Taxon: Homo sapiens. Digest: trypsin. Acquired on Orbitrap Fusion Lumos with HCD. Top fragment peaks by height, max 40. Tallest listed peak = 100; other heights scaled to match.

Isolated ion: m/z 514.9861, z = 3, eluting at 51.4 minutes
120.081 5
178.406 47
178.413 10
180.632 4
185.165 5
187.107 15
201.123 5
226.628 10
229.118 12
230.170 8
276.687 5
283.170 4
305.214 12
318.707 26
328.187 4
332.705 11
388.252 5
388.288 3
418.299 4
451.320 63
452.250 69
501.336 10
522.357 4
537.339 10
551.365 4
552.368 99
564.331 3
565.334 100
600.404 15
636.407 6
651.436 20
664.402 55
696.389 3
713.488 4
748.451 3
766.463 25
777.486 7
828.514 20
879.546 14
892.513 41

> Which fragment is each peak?
451.320 y1, 552.368 y2, 276.687 y2^2, 651.436 y3, 766.463 y4, 879.546 y5, 452.250 b1, 565.334 b2, 664.402 b3, 777.486 b4, 892.513 b5, 748.451 y4-H2O, 501.336 b2-CH4SO, 600.404 b3-CH4SO, 713.488 b4-CH4SO, 828.514 b5-CH4SO, 537.339 a2, 636.407 a3, 201.123 internal VT, 229.118 internal ID, 328.187 internal VID, 305.214 tag ion

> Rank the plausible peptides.
(tmtpro)-M(ox)LVIDVTK(tmtpro)
P(correct): 99%